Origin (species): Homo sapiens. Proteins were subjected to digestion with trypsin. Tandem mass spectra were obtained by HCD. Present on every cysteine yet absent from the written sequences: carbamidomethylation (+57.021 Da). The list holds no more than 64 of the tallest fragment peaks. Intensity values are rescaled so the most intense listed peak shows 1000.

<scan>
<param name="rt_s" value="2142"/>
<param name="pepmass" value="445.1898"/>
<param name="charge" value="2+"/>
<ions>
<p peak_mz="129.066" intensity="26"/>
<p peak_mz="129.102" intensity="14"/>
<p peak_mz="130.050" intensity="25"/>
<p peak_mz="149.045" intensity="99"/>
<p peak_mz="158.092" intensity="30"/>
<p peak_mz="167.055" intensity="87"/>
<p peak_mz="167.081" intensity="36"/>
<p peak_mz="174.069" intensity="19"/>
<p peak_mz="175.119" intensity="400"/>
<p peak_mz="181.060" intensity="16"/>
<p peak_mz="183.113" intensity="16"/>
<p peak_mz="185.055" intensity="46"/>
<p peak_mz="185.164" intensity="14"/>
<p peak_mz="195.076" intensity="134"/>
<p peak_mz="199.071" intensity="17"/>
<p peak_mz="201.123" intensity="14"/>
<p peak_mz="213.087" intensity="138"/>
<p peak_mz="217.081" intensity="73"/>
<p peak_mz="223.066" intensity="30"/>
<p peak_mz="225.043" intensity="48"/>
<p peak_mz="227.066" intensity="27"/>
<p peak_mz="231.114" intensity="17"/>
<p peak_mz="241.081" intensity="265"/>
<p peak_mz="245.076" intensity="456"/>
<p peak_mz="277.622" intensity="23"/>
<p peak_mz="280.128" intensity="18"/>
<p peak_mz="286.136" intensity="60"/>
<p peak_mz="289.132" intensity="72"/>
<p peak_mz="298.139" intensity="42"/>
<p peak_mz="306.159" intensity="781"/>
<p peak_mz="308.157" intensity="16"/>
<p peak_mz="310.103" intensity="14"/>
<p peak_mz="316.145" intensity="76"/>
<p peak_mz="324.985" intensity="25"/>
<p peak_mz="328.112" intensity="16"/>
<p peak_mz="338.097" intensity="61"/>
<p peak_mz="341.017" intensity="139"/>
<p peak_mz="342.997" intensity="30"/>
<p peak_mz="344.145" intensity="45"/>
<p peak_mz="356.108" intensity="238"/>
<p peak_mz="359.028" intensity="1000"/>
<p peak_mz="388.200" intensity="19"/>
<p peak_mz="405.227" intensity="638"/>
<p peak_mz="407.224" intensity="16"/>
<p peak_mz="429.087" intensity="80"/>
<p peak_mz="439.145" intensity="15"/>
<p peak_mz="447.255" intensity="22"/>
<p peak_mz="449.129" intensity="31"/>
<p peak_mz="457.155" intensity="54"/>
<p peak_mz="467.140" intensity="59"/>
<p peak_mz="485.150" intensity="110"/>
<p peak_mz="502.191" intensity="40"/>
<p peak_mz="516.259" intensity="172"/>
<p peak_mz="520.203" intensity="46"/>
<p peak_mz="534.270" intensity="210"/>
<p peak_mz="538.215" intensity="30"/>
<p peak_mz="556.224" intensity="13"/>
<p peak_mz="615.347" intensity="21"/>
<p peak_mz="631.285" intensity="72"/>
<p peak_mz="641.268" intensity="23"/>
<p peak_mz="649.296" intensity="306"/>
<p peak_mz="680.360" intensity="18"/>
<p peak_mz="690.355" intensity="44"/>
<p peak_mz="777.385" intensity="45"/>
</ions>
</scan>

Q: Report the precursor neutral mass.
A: Evaluating 2 × (m/z − 1.00728) gives 888.365 Da.

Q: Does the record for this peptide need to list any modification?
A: Yes, it has cyclisation to pyroglutamate on the N-terminus.

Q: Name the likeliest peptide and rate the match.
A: (pyro)-QEDEVMR
Probability correct: 99%
Other candidates: n/a

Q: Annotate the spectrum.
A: y1 (175.119), y2 (306.159), y3 (405.227), y4 (534.270), y5 (649.296), b2 (241.081), b3 (356.108), b4 (485.150), y1-NH3 (158.092), y2-NH3 (289.132), y3-NH3 (388.200), y4-H2O (516.259), y5-H2O (631.285), y5-H2O 2+ (316.145), b3-H2O (338.097), b4-H2O (467.140), a2 (213.087), a3 (328.112), a4 (457.155), ED-CO internal (217.081), ED-H2O internal (227.066), VM internal (231.114), ED internal (245.076), DEV internal (344.145)

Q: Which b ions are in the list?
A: b2, b3 and b4.

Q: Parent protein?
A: Actin-related protein 2/3 complex subunit 3 (ARPC3, O15145), residues 124 to 130.

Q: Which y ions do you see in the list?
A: y1, y2, y3, y4 and y5.

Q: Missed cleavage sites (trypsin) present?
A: Missed cleavages: none.